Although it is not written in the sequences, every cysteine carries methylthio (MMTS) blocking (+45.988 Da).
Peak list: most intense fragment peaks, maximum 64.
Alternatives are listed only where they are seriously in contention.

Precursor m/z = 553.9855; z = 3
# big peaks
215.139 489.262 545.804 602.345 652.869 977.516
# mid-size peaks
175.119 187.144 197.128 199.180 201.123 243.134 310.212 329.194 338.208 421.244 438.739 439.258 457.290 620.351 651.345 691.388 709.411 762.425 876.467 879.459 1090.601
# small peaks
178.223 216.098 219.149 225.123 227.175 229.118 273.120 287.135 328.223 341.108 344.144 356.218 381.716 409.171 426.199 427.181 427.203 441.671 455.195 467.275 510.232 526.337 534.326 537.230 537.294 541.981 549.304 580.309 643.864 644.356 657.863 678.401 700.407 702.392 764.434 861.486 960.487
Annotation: 175.119 [y1], 199.180 [int. IL-CO], 215.139 [a2], 216.098 [int. TN], 225.123 [b2-H2O], 227.175 [int. IL], 243.134 [b2], 287.135 [int. TNA], 328.223 [a3], 329.194 [y3], 338.208 [b3-H2O], 356.218 [b3], 381.716 [y7^2+], 438.739 [y8^2+], 439.258 [b4-H2O], 457.290 [y4], 489.262 [y9^2+], 537.294 [y10-NH3^2+], 545.804 [y10^2+], 602.345 [y11^2+], 620.351 [y5], 643.864 [y12-H2O^2+], 644.356 [y12-NH3^2+], 652.869 [y12^2+], 657.863 [b12-NH3^2+], 691.388 [y6], 700.407 [y13-H2O^2+], 709.411 [y13^2+], 762.425 [y7], 876.467 [y8], 960.487 [y9-NH3], 977.516 [y9], 1090.601 [y10]
Sequences that fit:
1) EILTLITNAAYKPGR [99%]
Modified residues: none
Molecular formula: C75H126N20O22
Intensity explained: 73%
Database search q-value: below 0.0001
Protein: Scm-like with four MBT domains protein 2 (Sfmbt2, Q5DTW2)
Residues: 566-580

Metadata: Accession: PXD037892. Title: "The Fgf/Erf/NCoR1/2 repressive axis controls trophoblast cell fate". Source organism: Mus musculus. The sample: strain: TSGFP trophoblast stem cell line; material: trophoblast stem cells; genotype: Tbl1x-3xFlag overexpression; treatment: PD0325901; dose: 3 µM; extract: anti-FLAG co-immunoprecipitation of nuclear extract, on-bead digest; method: Orbitrap Fusion Lumos. The digesting enzyme was trypsin. Fragmentation was carried out by HCD.